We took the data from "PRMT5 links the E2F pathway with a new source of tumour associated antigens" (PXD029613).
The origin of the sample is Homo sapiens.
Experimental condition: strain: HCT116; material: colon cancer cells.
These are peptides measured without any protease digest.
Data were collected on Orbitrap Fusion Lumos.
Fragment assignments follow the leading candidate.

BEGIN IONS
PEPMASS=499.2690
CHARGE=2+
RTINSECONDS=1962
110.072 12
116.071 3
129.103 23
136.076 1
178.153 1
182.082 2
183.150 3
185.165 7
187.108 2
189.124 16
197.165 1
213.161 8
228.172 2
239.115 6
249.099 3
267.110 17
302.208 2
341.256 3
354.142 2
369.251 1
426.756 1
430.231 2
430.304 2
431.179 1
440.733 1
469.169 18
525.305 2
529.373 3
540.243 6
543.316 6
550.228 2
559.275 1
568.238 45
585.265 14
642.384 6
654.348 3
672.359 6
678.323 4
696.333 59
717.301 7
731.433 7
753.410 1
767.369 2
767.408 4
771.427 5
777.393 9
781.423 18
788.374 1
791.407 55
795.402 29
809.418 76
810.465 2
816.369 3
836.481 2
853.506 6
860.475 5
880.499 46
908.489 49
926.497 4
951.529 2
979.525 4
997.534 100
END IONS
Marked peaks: prec+ = 997.53, b7+ = 809.42, b6+ = 696.33, b7-H2O+ = 791.41, b8+ = 908.49, b5+ = 568.24, a7+ = 781.42, b4+ = 469.17, b2+ = 267.11, y2+ = 189.12, imm(H) = 110.07, int. IV = 213.16, y7+ = 731.43, int. IV-CO = 185.17, a5+ = 540.24, a2+ = 239.12, y8+ = 860.48, b6-H2O+ = 678.32, b2-H2O+ = 249.10, int. VKI = 341.26, y5+ = 529.37, int. VK = 228.17, y4+ = 430.30, b3+ = 354.14, b5-H2O+ = 550.23, y3+ = 302.21, int. SDVK = 430.23, int. ESDV = 431.18
Candidate: HESDVKIVA (prob. 0.99)
PTMs: none; Chemical formula: C43H72N12O15; Theoretical neutral mass: 996.5240 Da; Error: -0.6 ppm; Share of listed intensity explained: 72%; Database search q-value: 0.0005; From protein: Serine/threonine-protein kinase WNK2 (WNK2, Q9Y3S1); Position in protein: 521-529; Order not shown by the fragments: none